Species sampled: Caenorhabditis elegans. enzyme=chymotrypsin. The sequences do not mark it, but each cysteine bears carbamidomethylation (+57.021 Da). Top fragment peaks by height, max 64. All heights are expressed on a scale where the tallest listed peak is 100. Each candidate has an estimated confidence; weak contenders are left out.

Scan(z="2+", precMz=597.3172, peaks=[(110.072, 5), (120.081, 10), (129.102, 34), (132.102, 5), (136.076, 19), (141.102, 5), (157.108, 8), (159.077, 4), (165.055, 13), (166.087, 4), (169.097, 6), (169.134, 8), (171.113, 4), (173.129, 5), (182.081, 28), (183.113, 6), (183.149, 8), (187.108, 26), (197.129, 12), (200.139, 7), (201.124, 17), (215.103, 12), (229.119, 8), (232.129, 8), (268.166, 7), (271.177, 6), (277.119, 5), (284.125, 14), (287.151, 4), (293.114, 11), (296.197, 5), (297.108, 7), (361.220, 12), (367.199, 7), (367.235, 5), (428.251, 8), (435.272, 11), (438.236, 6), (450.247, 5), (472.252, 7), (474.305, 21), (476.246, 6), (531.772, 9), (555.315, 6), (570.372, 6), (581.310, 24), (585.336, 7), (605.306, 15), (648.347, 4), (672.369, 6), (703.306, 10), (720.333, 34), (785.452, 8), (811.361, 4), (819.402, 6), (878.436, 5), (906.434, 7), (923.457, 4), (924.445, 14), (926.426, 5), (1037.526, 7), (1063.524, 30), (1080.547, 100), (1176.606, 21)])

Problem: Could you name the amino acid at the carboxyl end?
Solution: Leucine or isoleucine (L/I)

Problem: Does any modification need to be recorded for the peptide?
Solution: No, nothing to report.

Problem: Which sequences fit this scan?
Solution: {"RIGYDDVSRL": 0.99}

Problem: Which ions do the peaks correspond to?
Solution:
ion	m/z
y_1	132.102
imm(Y)	136.076
y_2-NH3	271.177
y_4	474.305
b_9²⁺	531.772
b_5	605.306
b_6-NH3	703.306
b_6	720.333
b_7	819.402
a_8	878.436
b_8	906.434
y_8	924.445
y_9	1037.526

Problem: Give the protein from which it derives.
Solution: Sulfatase domain-containing protein (CELE_Y41E3.1, O62436), residues 29 to 38.

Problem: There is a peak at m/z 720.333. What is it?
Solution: m/z 720.333 = b_6; the first 6 residues (RIGYDD), charge 1+.